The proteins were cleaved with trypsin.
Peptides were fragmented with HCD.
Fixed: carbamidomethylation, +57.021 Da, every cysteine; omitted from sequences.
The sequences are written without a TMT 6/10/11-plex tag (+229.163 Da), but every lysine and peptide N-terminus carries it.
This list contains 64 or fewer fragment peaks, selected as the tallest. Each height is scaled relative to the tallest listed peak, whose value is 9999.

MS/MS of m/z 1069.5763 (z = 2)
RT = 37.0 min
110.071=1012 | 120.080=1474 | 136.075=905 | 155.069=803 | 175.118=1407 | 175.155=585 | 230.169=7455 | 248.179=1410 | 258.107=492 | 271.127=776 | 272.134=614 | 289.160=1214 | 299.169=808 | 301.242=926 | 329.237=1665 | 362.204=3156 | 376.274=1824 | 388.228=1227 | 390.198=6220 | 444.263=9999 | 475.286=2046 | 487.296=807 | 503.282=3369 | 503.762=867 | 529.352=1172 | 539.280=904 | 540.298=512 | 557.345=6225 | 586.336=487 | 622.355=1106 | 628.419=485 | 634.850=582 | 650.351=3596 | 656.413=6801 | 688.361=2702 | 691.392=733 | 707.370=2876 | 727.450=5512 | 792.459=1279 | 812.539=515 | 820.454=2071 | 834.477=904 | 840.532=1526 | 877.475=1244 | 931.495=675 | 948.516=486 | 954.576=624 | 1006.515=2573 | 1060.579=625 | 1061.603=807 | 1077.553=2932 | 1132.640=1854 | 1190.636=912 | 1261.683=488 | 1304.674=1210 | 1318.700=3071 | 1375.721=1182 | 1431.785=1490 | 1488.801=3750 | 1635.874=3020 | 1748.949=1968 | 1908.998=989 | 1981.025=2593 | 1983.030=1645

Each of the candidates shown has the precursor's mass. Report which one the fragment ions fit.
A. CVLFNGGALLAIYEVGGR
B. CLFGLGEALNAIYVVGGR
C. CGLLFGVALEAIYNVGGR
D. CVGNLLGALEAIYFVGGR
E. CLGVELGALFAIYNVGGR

It's B: CLFGLGEALNAIYVVGGR.

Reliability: 0.99
Assignments: [(120.080, "imm. F"), (136.075, "imm. Y"), (175.118, "y1"), (230.169, "cleaved tag"), (258.107, "internal GEA"), (272.134, "y3-NH3"), (289.160, "y3"), (299.169, "internal ALN"), (362.204, "a1"), (388.228, "y4"), (390.198, "b1"), (475.286, "a2"), (487.296, "y5"), (503.282, "b2"), (622.355, "a3"), (650.351, "b3"), (707.370, "b4"), (792.459, "a5"), (820.454, "b5"), (834.477, "y8"), (877.475, "b6"), (931.495, "y9-NH3"), (948.516, "y9"), (1006.515, "b7"), (1060.579, "precursor-H2O++"), (1061.603, "y10"), (1077.553, "b8"), (1132.640, "y11"), (1190.636, "b9"), (1261.683, "y12"), (1304.674, "b10"), (1318.700, "y13"), (1375.721, "b11"), (1431.785, "y14"), (1488.801, "b12"), (1635.874, "y16"), (1748.949, "y17")]